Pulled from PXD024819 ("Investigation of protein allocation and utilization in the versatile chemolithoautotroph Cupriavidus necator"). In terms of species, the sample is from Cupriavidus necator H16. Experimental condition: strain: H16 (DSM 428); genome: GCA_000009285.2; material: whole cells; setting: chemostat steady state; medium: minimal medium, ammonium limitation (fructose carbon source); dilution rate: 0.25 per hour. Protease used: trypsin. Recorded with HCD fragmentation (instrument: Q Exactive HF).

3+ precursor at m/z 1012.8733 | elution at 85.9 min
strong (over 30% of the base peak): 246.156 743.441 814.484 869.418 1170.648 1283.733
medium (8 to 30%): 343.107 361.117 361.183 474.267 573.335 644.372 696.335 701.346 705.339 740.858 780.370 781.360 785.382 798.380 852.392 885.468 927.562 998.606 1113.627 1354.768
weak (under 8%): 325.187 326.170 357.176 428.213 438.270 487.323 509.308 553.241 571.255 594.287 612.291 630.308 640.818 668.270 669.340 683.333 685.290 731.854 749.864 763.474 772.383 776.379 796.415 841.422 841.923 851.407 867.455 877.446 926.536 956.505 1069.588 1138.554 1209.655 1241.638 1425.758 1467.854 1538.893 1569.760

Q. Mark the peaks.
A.
246.156: y2+ +AR
361.183: y3+ +D
474.267: y4+ +L
573.335: y5+ +V
644.372: y6+ +A
743.441: y7+ +V
814.484: y8+ +A
927.562: y9+ +L
998.606: y10+ +A
1113.627: y11+ +D
1170.648: y12+ +G
1283.733: y13+ +L
1354.768: y14+ +A
1467.854: y15+ +L
1538.893: y16+ +A
361.117: b3+ +EAC[Carbamidomethyl]
571.255: b5+ +PL
798.380: b7+ +NL
869.418: b8+ +A
1138.554: b11+ +PTA
1569.760: b16+
343.107: b3-H2O+
553.241: b5-H2O+
668.270: b6-NH3+
780.370: b7-H2O+
781.360: b7-NH3+
851.407: b8-H2O+
852.392: b8-NH3+
841.422: a8+
325.187: internal PLN
357.176: internal PTAS
438.270: internal PLNL
509.308: internal PLNLA

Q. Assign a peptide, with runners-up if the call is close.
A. EAC[Carbamidomethyl]PLNLAPTASTTAALALGDALAVAVLDAR
Est. probability: 99%

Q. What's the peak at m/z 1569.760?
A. m/z 1569.760 is due to b16+, that is, the first 16 residues (EACPLNLAPTASTTAA), charge 1+.